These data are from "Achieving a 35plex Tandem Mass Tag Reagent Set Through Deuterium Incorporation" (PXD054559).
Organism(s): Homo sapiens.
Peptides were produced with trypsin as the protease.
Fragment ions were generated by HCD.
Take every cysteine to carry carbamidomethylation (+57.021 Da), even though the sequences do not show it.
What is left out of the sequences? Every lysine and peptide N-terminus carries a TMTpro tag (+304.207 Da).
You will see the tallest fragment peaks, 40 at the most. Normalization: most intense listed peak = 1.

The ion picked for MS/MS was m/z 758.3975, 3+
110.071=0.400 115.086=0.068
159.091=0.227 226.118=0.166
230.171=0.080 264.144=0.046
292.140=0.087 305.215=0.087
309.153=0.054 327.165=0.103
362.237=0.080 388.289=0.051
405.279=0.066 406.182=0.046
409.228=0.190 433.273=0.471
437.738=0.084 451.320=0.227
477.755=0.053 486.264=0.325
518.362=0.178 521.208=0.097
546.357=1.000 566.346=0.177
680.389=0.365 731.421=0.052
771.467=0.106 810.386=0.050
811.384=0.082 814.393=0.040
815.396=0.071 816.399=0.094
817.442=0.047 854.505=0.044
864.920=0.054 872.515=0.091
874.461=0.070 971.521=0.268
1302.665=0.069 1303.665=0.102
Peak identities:
110.071  H immonium
159.091  W immonium
226.118  int PQ
292.140  int PGH
305.215  tag ion
309.153  int PQT-H2O
327.165  int PQT
362.237  b1
405.279  a2
406.182  int PGHN
409.228  y4++
433.273  b2
437.738  y5++
451.320  y1
477.755  y6-NH3++
486.264  y6++
518.362  a3
521.208  int PGHND
546.357  b3
566.346  y2
680.389  y3
771.467  b5
817.442  y4
854.505  b6-H2O
872.515  b6
874.461  y5
971.521  y6
1302.665  b9
1303.665  b9 13C
Top hit: GAIPQTWEDPGHNDK (firm, 99%)
Theoretical neutral mass: 2272.1733 Da
Share of listed intensity explained: 88%
Bonds covered: 11 of 14
Protein match: Inorganic pyrophosphatase (PPA1, Q15181)
Protein's organism: Homo sapiens
Precursor neutral mass: 2272.171 Da
Order not shown by the fragments: P4-Q5, W7-D9